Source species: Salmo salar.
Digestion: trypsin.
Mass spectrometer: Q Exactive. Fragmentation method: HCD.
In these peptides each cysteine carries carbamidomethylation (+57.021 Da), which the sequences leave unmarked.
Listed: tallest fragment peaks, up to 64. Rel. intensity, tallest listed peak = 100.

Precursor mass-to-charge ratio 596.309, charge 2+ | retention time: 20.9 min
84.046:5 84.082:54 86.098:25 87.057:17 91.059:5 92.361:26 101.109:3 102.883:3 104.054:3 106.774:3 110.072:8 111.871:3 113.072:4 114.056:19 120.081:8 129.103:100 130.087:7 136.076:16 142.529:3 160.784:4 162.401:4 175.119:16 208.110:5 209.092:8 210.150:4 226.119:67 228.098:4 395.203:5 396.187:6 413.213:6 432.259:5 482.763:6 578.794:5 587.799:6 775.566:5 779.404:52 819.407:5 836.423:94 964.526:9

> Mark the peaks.
175.119: y1, 432.259: y4, 779.404: y7, 836.423: y8, 964.526: y9, 482.763: y9²⁺, 114.056: b1, 228.098: b2, 413.213: b4, 819.407: y8-NH3, 395.203: b4-H2O, 396.187: b4-NH3, 587.799: p-NH3²⁺, 84.082: immonium K-NH3, 86.098: immonium L/I, 87.057: immonium N, 101.109: immonium K, 136.076: immonium Y

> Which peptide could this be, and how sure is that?
- [Acetyl]-ANKGPSYGLSR (0.99)

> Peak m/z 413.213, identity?
m/z 413.213 is identified as b4, representing the first 4 residues (ANKG), charge 1+.